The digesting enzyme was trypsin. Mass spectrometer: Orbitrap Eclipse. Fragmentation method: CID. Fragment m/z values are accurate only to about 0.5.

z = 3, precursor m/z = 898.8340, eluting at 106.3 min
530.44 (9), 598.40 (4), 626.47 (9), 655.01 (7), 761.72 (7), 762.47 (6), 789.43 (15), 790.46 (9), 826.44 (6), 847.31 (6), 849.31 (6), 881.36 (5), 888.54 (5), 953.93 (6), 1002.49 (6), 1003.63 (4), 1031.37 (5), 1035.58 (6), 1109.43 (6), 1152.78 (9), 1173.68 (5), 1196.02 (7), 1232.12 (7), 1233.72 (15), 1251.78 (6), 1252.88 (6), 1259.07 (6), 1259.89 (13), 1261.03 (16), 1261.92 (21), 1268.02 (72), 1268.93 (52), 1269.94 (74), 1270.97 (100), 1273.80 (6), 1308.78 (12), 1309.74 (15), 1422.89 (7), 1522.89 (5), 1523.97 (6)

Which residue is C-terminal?
Arginine [R].

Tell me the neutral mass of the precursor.
Subtract 1.00728 from the m/z and multiply the result by 3: 2693.480 Da.

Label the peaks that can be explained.
530.44 [b7++] | 598.40 [a3] | 626.47 [b3] | 655.01 [y9++] | 789.43 [b4] | 790.46 [b4 M+1] | 847.31 [y13++] | 888.54 [b5] | 953.93 [y15++] | 1002.49 [b6] | 1003.63 [b6 M+1] | 1031.37 [b14++] | 1233.72 [y8-H2O] | 1251.78 [y8] | 1261.03 [b18++] | 1273.80 [b9] | 1308.78 [y9] | 1522.89 [y11] | 1523.97 [y11 M+1]

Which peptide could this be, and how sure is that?
(tmtpro)-SSFYVNGLTLGGQK(tmtpro)C(cam)SVIR
P(correct): 99%

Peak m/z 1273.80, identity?
m/z 1273.80 represents b9, namely the first 9 residues (SSFYVNGLT), charge 1+.

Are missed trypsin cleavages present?
1 altogether: after K14.

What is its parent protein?
Profilin-1 (PFN1, P07737), residues 57 to 75.

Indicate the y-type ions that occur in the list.
y8, y9, y11, y13 and y15.